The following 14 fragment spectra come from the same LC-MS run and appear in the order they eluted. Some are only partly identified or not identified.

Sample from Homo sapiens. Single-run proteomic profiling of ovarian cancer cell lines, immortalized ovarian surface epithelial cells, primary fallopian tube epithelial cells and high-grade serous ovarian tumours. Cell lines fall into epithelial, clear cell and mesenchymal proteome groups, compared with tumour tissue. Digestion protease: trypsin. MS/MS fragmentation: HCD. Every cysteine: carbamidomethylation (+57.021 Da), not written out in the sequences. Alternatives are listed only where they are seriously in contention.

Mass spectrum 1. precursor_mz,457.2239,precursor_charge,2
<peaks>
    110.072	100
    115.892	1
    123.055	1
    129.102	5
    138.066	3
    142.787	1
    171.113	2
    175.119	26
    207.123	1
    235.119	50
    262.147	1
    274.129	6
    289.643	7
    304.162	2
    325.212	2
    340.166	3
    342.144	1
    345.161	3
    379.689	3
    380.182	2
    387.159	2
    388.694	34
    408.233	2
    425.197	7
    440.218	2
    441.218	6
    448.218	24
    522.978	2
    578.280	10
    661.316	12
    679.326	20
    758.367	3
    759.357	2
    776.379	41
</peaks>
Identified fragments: y1 at 175.119 | y2 at 304.162 | y3 at 441.218 | y4 at 578.280 | y4^2 at 289.643 | y5 at 679.326 | y5^2 at 340.166 | y6 at 776.379 | y6^2 at 388.694 | b2 at 235.119 | y5-18 at 661.316 | y6-18 at 758.367 | y6-17 at 759.357 | y6-18^2 at 379.689 | y6-17^2 at 380.182 | a2 at 207.123 | prec-18^2 at 448.218 | imm(H) at 110.072
Match: HPTHHER (0.99)
Formula: C38H56N16O11 | Backbone bonds with an ion: 6 of 6 | Protein: Protein AF-17 (MLLT6, P55198) | Order not fixed by the main ion series: none

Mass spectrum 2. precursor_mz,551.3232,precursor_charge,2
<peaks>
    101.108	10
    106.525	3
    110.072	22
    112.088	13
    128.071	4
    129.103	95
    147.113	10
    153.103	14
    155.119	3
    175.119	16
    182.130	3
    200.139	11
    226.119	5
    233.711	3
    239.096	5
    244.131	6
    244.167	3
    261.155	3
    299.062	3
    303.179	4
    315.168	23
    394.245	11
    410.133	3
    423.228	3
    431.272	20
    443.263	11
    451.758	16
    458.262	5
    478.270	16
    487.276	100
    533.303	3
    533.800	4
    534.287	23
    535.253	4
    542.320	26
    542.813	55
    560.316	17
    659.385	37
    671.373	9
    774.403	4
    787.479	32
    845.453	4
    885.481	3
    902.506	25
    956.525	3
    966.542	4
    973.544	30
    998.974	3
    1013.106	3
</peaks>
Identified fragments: y1 at 147.113 | y3 at 431.272 | y4 at 560.316 | y5 at 659.385 | y6 at 787.479 | y6^2 at 394.245 | y7 at 902.506 | y7^2 at 451.758 | y8 at 973.544 | y8^2 at 487.276 | b2 at 200.139 | b3 at 315.168 | b4 at 443.263 | b6 at 671.373 | b8^2 at 478.270 | y1-18 at 129.103 | y7-17 at 885.481 | y8-17 at 956.525 | b2-18 at 182.130 | a1 at 101.108 | prec-17^2 at 542.813 | int(DK) at 244.131 | imm(R-17) at 112.088
Match: KADKVEQRK (0.99)
Formula: C46H84N16O15 | Backbone bonds with an ion: 7 of 8 | Protein: T-complex protein 1 subunit eta (CCT7, Q99832) | Order not fixed by the main ion series: Q7-R8

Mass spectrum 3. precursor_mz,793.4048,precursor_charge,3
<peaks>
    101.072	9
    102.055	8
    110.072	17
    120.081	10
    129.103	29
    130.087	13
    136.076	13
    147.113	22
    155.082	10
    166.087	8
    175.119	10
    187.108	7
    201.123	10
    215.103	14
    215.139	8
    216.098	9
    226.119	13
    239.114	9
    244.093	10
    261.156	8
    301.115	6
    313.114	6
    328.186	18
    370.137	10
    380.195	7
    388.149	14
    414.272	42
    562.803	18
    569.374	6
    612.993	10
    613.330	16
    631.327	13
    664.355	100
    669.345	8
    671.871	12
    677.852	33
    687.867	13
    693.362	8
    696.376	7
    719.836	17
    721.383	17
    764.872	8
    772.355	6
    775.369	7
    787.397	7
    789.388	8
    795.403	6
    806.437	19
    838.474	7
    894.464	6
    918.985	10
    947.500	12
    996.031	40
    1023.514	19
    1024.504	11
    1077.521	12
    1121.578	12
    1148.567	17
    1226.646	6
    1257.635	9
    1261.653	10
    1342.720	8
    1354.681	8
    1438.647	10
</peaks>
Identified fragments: y1 at 147.113 | y4 at 414.272 | y9 at 838.474 | y16^2 at 721.383 | y18^2 at 806.437 | y20^2 at 918.985 | y21^2 at 947.500 | y22^2 at 996.031 | b3 at 244.093 | b4 at 301.115 | b5 at 388.149 | y1-18 at 129.103 | y1-17 at 130.087 | b5-18 at 370.137 | a3 at 216.098 | prec-18^3 at 787.397 | int(PGPQ) at 380.195 | imm(Q) at 101.072 | imm(H) at 110.072
Match: GDAGSPGPQGLAGSPGPHGPNGVPGLK (0.90)
Formula: C102H160N32O34 | Backbone bonds with an ion: 10 of 26 | Protein: Collagen alpha-2(V) chain (COL5A2, P05997) | Order not fixed by the main ion series: G1-A3, P8-Q9, G10-L11, A12-H18, G19-V23, P24-L26

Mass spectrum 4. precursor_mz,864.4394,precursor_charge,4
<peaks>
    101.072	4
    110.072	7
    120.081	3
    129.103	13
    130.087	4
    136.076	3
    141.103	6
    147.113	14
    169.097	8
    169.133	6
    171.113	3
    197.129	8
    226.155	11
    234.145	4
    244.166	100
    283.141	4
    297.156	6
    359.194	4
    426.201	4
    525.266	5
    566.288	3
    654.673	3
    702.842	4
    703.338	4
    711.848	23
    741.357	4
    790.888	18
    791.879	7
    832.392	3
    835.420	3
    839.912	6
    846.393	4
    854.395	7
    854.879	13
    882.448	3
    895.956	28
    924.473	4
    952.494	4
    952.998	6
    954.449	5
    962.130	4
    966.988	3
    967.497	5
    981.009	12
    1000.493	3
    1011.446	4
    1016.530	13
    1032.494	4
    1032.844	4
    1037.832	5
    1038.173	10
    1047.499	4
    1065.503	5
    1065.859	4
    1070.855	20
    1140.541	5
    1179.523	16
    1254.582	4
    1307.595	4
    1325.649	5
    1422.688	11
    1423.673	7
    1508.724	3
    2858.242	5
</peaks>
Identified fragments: y1 at 147.113 | y2 at 244.166 | y3 at 359.194 | y8 at 924.473 | y10 at 1140.541 | y11 at 1254.582 | y12 at 1325.649 | y13 at 1422.688 | y13^2 at 711.848 | b2 at 197.129 | b5 at 525.266 | b9 at 954.449 | b16^2 at 790.888 | b18^2 at 895.956 | b19^2 at 952.494 | b20^2 at 981.009 | b21^2 at 1016.530 | b32^3 at 1070.855 | y1-18 at 129.103 | y1-17 at 130.087 | y2-18 at 226.155 | y13-18^2 at 702.842 | y13-17^2 at 703.338 | a2 at 169.133 | int(PA-28) at 141.103 | int(PA) at 169.097 | int(IG) at 171.113 | int(PAN) at 283.141 | int(PAQ) at 297.156 | int(PAQE) at 426.201 | imm(Q) at 101.072 | imm(H) at 110.072 | b19^2+i at 952.998
Match: VPAQESQDVSGSRPAAPLIGAPANSEDTHLVDPK as its M+1 isotope (0.90)
Formula: C147H237N43O53 | Backbone bonds with an ion: 15 of 33 | Protein: Cyclin-dependent kinase inhibitor 1B (CDKN1B, P46527) | Order not fixed by the main ion series: V1-P2, A3-E5, S6-V9, S10-A16, P17-L18, S25-E26, D27-V31

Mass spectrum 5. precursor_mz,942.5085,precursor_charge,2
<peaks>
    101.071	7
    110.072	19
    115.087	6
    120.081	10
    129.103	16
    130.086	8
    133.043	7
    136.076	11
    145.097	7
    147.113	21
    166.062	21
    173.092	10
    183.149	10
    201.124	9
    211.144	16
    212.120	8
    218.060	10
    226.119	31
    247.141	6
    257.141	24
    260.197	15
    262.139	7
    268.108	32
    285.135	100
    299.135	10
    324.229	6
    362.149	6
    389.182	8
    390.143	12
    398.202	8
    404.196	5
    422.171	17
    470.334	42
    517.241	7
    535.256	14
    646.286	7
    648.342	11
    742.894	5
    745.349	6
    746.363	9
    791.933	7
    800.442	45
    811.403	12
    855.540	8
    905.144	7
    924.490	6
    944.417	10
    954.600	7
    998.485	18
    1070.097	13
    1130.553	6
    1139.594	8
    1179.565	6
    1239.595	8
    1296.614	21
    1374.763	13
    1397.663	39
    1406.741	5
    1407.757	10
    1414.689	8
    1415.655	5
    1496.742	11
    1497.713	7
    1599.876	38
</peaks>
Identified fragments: y1 at 147.113 | y2 at 260.197 | y4 at 470.334 | y9 at 954.600 | y12 at 1374.763 | y14 at 1599.876 | y14^2 at 800.442 | b2 at 285.135 | b12 at 1414.689 | y1-18 at 129.103 | y1-17 at 130.086 | y14-17^2 at 791.933 | a2 at 257.141 | int(LP-28) at 183.149 | int(LP) at 211.144 | int(PQ) at 226.119 | int(LPL) at 324.229 | int(PQY) at 389.182 | int(PQYQ) at 517.241 | int(PQYQE) at 646.286 | int(PQYQEV) at 745.349 | imm(Q) at 101.071 | imm(H) at 110.072 | imm(F) at 120.081 | imm(Y) at 136.076
Match: FHPQYQEVNGTLPLIK (0.90)
Formula: C88H134N22O24 | Backbone bonds with an ion: 6 of 15 | Protein: Sacsin (SACS, Q9NZJ4) | Order not fixed by the main ion series: F1-H2, P3-Q4, Y5-E7, V8-L12, P13-L14
Likely co-fragmented peptide: TAGCVTGGEEIYLLCDK, 2+, precursor 943.44. Ions: b2 at 173.092 | y2 at 262.139 | b4 at 390.143 | y3 at 422.171 | y4 at 535.256 | y5 at 648.342 | y6 at 811.403 | y7 at 924.490 | y10 at 1239.595 | y11 at 1296.614 | y12 at 1397.663 | y13 at 1496.742

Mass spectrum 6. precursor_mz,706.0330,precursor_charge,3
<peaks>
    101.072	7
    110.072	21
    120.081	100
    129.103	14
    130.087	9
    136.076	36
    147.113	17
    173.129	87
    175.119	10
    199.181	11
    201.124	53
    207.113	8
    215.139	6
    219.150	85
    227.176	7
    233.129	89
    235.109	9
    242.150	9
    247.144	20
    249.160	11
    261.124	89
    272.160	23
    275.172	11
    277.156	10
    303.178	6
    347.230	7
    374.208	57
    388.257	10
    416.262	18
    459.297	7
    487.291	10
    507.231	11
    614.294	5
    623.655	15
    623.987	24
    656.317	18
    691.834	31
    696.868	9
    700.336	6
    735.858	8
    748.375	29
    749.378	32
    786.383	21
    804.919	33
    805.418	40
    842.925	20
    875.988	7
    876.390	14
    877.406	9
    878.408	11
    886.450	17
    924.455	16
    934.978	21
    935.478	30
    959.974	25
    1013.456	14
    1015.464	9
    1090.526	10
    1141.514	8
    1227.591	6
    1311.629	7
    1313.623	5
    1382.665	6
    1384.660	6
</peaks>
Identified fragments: y1 at 175.119 | y3 at 303.178 | y4 at 416.262 | y8 at 876.390 | y9 at 1013.456 | y9^2 at 507.231 | y10 at 1141.514 | y12 at 1311.629 | y12^2 at 656.317 | y13 at 1382.665 | y13^2 at 691.834 | y14^2 at 748.375 | y15^2 at 804.919 | y16^2 at 886.450 | y17^2 at 934.978 | y17^3 at 623.655 | b2 at 247.144 | b17^2 at 935.478 | a2 at 219.150 | int(IAG) at 242.150 | int(PYL) at 374.208 | int(PYLI) at 487.291 | imm(Q) at 101.072 | imm(H) at 110.072 | imm(F) at 120.081 | imm(Y) at 136.076 | y17^3+i at 623.987 | y15^2+i at 805.418
Match: FVPYLIAGIQHGCQDIGAR as its M+1 isotope (0.90)
Formula: C95H147N27O26S | Backbone bonds with an ion: 13 of 18 | Protein: Inosine-5'-monophosphate dehydrogenase 1 (IMPDH1, P20839) | Order not fixed by the main ion series: F1-V2, G8-I9, G12-D15

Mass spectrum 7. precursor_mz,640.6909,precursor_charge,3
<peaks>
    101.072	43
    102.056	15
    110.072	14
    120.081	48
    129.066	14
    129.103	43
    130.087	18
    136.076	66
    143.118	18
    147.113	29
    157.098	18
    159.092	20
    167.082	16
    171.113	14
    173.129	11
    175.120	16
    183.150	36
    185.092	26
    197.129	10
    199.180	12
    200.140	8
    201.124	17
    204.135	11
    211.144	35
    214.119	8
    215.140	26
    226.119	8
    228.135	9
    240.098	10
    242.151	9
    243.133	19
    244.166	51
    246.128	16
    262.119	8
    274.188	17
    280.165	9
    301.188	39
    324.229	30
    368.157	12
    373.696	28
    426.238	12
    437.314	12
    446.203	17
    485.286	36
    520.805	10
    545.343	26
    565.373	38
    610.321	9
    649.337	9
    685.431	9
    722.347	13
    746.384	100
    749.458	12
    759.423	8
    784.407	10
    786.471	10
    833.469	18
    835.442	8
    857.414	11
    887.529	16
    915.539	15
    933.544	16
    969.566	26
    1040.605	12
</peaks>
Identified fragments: y1 at 147.113 | y2 at 204.135 | y3 at 301.188 | y6 at 649.337 | y7 at 746.384 | y7^2 at 373.696 | b2 at 211.144 | b3 at 324.229 | b4 at 437.314 | b5 at 565.373 | b7 at 749.458 | b9 at 933.544 | y1-18 at 129.103 | y1-17 at 130.087 | y8-17 at 857.414 | b9-18 at 915.539 | a2 at 183.150 | int(IQPS) at 426.238 | int(PSFN) at 446.203 | int(PSPSLQ) at 610.321 | imm(Q) at 101.072 | imm(F) at 120.081
Match: PLLIQPSPSLQPSFNPGK (0.99)
Formula: C89H142N22O25 | Backbone bonds with an ion: 11 of 17 | Order not fixed by the main ion series: P1-L2, P6-S7, P8-S9, L10-Q11, S13-N15

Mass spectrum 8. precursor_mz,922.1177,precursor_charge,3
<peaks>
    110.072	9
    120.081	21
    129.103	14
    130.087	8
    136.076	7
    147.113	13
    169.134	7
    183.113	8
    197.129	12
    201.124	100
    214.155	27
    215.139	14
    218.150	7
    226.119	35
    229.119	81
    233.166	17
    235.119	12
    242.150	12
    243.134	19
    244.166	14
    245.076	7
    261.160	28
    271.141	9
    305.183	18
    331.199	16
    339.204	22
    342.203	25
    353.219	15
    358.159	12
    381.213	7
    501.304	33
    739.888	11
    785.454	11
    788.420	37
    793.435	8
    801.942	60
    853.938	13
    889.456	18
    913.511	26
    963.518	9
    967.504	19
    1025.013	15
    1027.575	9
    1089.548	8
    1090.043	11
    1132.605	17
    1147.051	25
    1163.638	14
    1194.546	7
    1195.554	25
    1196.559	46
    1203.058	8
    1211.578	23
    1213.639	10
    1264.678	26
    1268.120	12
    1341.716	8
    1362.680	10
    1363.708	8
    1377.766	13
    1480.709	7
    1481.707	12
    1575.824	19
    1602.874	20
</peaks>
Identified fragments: y1 at 147.113 | y2 at 218.150 | y3 at 305.183 | y5 at 501.304 | y8 at 785.454 | y10 at 1027.575 | y12 at 1341.716 | y13^2 at 739.888 | y14 at 1575.824 | y14^2 at 788.420 | y15^2 at 853.938 | y16^2 at 889.456 | y18^2 at 967.504 | y19^2 at 1025.013 | y20^2 at 1089.548 | y21^2 at 1147.051 | y22^2 at 1211.578 | y23^2 at 1268.120 | b2 at 229.119 | b3 at 342.203 | y1-18 at 129.103 | y1-17 at 130.087 | y5-18^2 at 242.150 | y22-17^2 at 1203.058 | a2 at 201.124 | int(PV-28) at 169.134 | int(PV) at 197.129 | int(IE-28) at 215.139 | int(PH) at 235.119 | int(IE) at 243.134 | int(ED) at 245.076 | int(IED) at 358.159 | imm(H) at 110.072 | y20^2+i at 1090.043
Match: DIIEDEDGVAMPHQWLEGNLPVSAK as its M+1 isotope (0.90)
Formula: C121H187N31O41S | Backbone bonds with an ion: 17 of 24 | Protein: Diacylglycerol kinase eta (DGKH, Q86XP1) | Order not fixed by the main ion series: D1-I2, G8-V9, Q14-W15, L16-E17, G18-L20, P21-V22

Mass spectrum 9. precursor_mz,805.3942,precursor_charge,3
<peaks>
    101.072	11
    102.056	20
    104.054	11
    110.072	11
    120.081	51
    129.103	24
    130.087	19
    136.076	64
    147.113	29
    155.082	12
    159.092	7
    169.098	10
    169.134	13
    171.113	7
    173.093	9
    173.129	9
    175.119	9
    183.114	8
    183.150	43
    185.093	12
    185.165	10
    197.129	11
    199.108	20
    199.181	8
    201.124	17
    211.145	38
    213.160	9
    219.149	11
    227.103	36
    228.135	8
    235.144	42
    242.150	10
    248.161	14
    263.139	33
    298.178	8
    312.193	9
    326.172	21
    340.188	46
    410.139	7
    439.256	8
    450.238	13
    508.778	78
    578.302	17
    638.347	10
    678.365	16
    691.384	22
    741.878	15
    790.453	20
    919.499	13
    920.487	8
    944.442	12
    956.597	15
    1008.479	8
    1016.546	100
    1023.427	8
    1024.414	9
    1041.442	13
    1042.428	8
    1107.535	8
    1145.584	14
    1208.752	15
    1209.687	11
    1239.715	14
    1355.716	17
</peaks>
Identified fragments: y1 at 147.113 | y2 at 248.161 | y4 at 450.238 | y5 at 578.302 | y6 at 691.384 | y7 at 790.453 | y8 at 919.499 | y9 at 1016.546 | y9^2 at 508.778 | y10 at 1145.584 | y12 at 1355.716 | y12^2 at 678.365 | b2 at 263.139 | y1-18 at 129.103 | y1-17 at 130.087 | b9-18 at 1041.442 | b9-17 at 1042.428 | a2 at 235.144 | int(AT-18) at 155.082 | int(TP-28) at 171.113 | int(AT) at 173.093 | int(PL-28) at 183.150 | int(VI-28) at 185.165 | int(TP) at 199.108 | int(PL) at 211.145 | int(VI) at 213.160 | int(EP) at 227.103 | int(IQ) at 242.150 | int(TPL) at 312.193 | int(PEV) at 326.172 | int(PLE) at 340.188 | int(YMD) at 410.139 | int(PEVI) at 439.256 | imm(Q) at 101.072 | imm(E) at 102.056 | imm(M) at 104.054 | imm(Y) at 136.076
Match: VYMDYNATTPLEPEVIQAMTK (0.99)
Formula: C107H168N24O35S2 | Backbone bonds with an ion: 11 of 20 | Protein: Selenocysteine lyase (SCLY, Q96I15) | Order not fixed by the main ion series: V1-Y2, M3-T9, P10-L11, A18-M19

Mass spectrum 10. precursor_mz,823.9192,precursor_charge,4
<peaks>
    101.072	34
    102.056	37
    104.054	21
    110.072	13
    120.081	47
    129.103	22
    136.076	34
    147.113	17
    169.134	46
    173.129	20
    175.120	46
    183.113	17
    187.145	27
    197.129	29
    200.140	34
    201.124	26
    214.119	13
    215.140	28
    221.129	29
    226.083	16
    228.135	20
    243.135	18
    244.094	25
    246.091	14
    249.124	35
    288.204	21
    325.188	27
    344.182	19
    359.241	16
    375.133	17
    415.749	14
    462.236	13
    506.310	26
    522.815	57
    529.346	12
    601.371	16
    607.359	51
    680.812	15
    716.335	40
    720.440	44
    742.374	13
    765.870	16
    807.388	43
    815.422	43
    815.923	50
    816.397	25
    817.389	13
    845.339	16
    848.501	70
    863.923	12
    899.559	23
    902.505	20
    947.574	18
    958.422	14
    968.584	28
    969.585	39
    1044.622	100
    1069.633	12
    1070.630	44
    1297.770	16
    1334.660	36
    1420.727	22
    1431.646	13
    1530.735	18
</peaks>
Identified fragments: y1 at 175.120 | y2 at 288.204 | y3 at 359.241 | y4 at 506.310 | y5 at 607.359 | y6 at 720.440 | y7 at 848.501 | y8 at 947.574 | y9 at 1044.622 | y9^2 at 522.815 | b2 at 201.124 | b12^2 at 680.812 | b13^2 at 716.335 | b14 at 1530.735 | b14^2 at 765.870 | b15^2 at 816.397 | y7-18^2 at 415.749 | b2-18 at 183.113 | b15-18^2 at 807.388 | b16-18^2 at 863.923 | a2 at 173.129 | int(PV-28) at 169.134 | int(TI-28) at 187.145 | int(PV) at 197.129 | int(VQ-28) at 200.140 | int(NV) at 214.119 | int(TI) at 215.140 | int(TF-28) at 221.129 | int(NE-18) at 226.083 | int(VQ) at 228.135 | int(IE) at 243.135 | int(NE) at 244.094 | int(MN) at 246.091 | int(TF) at 249.124 | int(PVQ) at 325.188 | int(TIE) at 344.182 | int(EMN) at 375.133 | imm(Q) at 101.072 | imm(E) at 102.056 | imm(M) at 104.054 | imm(F) at 120.081
Match: LSQTSNVDKEEEAVTIEMNEPVQLTFALR as its M+1 isotope (0.85)
Formula: C141H231N37O51S | Backbone bonds with an ion: 14 of 28 | Protein: Proliferating cell nuclear antigen (PCNA, P12004) | Order not fixed by the main ion series: L1-S2, Q3-E12, I16-E20

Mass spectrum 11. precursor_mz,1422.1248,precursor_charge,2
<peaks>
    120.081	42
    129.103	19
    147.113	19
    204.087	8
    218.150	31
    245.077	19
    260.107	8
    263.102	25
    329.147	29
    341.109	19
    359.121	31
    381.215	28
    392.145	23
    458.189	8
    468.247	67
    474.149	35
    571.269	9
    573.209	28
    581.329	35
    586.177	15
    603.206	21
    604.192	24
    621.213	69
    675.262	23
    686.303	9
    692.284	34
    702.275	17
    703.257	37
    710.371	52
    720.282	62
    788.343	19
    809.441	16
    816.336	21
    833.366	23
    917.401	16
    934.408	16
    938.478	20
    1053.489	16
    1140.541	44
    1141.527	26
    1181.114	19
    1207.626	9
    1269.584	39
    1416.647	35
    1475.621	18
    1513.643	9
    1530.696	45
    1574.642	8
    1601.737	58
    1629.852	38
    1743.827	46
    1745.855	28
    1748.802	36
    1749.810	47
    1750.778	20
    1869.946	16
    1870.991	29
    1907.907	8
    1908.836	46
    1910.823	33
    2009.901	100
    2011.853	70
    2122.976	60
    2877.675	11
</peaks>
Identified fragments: y1 at 147.113 | y2 at 218.150 | y3 at 381.215 | y4 at 468.247 | y5 at 581.329 | y6 at 710.371 | y7 at 809.441 | y8 at 938.478 | y10 at 1140.541 | y11 at 1269.584 | y12 at 1416.647 | y13 at 1530.696 | y14 at 1601.737 | y15 at 1748.802 | y16 at 1908.836 | y18 at 2122.976 | b2 at 263.102 | b3 at 392.145 | b5 at 621.213 | b6 at 720.282 | b7 at 833.366 | b8 at 934.408 | y1-18 at 129.103 | b5-18 at 603.206 | b5-17 at 604.192 | b6-18 at 702.275 | b6-17 at 703.257 | b7-17 at 816.336 | a6 at 692.284 | int(DE) at 245.077 | int(NDV) at 329.147 | int(DEN-18) at 341.109 | int(DEN) at 359.121 | int(ENDV) at 458.189 | int(DEND) at 474.149 | imm(F) at 120.081 | y15+i at 1749.810
Match: FDENDVITCFANFESDEVELSYAK as its M+1 isotope (0.90)
Formula: C125H180N28O46S | Backbone bonds with an ion: 20 of 23 | Protein: Heterogeneous nuclear ribonucleoprotein U (HNRNPU, Q00839) | Order not fixed by the main ion series: F1-D2, N4-D5, S15-D16

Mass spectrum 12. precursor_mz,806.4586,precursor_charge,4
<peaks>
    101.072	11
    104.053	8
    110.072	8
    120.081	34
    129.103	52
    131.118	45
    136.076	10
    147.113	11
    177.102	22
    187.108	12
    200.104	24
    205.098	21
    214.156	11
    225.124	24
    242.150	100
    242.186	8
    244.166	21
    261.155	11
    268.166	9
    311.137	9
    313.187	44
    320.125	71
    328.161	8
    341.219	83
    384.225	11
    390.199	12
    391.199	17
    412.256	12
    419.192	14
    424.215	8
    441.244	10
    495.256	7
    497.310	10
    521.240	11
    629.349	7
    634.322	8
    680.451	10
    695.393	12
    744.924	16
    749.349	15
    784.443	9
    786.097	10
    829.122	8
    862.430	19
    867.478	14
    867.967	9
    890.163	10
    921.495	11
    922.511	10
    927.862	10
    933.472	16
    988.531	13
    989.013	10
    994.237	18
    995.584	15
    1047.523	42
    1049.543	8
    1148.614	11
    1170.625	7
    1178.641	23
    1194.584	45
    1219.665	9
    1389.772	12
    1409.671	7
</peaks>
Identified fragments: y1 at 147.113 | y2 at 244.166 | y3 at 341.219 | y4 at 412.256 | y8 at 784.443 | y9 at 921.495 | y11 at 1148.614 | y12 at 1219.665 | y14 at 1389.772 | y14^2 at 695.393 | y15^2 at 744.924 | y20^2 at 988.531 | y24^2 at 1178.641 | y24^3 at 786.097 | y27^3 at 890.163 | y28^3 at 927.862 | y30^3 at 994.237 | b2 at 242.150 | b3 at 313.187 | b4 at 441.244 | y1-18 at 129.103 | b2-17 at 225.124 | b4-17 at 424.215 | a2 at 214.156 | int(QA) at 200.104 | int(LK) at 242.186 | int(PGL) at 268.166 | int(QAQ) at 328.161 | int(AQLA) at 384.225 | imm(Q) at 101.072 | imm(M) at 104.053 | imm(H) at 110.072
Match: IQAQLALKPGLIGNANMVGLANLHAMGIAPPK as its M+1 isotope (0.90)
Formula: C144H245N41O38S2 | Backbone bonds with an ion: 16 of 31 | Protein: U4/U6 small nuclear ribonucleoprotein Prp3 (PRPF3, O43395) | Order not fixed by the main ion series: I1-Q2, A6-K8, P9-I12, G13-M17, G19-L20, N22-L23, A25-I28

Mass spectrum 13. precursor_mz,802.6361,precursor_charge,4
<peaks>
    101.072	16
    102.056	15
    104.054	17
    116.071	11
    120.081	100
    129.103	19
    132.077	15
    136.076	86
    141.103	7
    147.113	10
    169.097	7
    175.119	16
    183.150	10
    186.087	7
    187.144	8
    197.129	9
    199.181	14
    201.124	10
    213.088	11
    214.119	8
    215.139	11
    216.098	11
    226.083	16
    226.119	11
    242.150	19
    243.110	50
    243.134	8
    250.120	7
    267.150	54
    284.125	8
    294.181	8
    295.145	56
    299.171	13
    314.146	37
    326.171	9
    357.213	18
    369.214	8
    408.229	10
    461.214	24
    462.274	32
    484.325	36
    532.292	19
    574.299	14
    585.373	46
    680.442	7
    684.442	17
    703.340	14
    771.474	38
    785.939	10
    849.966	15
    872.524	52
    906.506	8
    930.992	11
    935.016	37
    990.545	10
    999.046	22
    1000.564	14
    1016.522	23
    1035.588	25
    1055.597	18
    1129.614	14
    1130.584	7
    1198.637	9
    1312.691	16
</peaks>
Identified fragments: y1 at 175.119 | y4 at 484.325 | y5 at 585.373 | y6 at 684.442 | y7 at 771.474 | y8 at 872.524 | y9 at 1035.588 | y11 at 1312.691 | b2 at 243.110 | b3 at 314.146 | b4 at 461.214 | b5 at 574.299 | b6 at 703.340 | b2-17 at 226.083 | int(AN) at 186.087 | int(PV) at 197.129 | int(VT) at 201.124 | int(VN) at 214.119 | int(IE-28) at 215.139 | int(NT) at 216.098 | int(IE) at 243.134 | imm(Q) at 101.072 | imm(E) at 102.056 | imm(M) at 104.054 | imm(F) at 120.081 | imm(Y) at 136.076
Match: NQAFIEMNTEEAANTMVNYYTSVTPVLR as its M+1 isotope (0.75) or NQAFIEMN[Deamidated]TEEAANTMVNYYTSVTPVLR (0.10) or NQAFIEMNTEEAAN[Deamidated]TMVNYYTSVTPVLR (0.10)
Protein: Polypyrimidine tract-binding protein 1 (PTBP1, P26599)

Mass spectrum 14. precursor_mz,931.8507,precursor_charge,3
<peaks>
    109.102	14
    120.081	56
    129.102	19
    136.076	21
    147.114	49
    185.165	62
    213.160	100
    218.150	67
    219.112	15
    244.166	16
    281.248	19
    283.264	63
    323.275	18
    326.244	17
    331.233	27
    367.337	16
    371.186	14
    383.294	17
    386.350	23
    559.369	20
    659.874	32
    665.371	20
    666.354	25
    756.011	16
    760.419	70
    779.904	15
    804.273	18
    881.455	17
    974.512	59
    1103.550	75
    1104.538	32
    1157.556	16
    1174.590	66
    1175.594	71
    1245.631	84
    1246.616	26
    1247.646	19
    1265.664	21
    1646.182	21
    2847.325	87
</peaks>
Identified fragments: y1 at 147.114 | y2 at 218.150 | y3 at 331.233 | y7 at 760.419 | y9 at 974.512 | y10 at 1103.550 | y11 at 1174.590 | y12 at 1245.631 | b2 at 213.160 | b3 at 326.244 | y1-18 at 129.102 | y11-17 at 1157.556 | a2 at 185.165 | int(AF) at 219.112 | imm(F) at 120.081 | imm(Y) at 136.076 | y11+i at 1175.594
Match: VLLAFYASTIVSALVAAEDVSDNIIAK (0.90)
Formula: C128H209N29O40 | Backbone bonds with an ion: 10 of 26 | Protein: HEAT repeat-containing protein 1 (HEATR1, Q9H583) | Order not fixed by the main ion series: V1-L2, A4-V15, D19-V20, S21-I24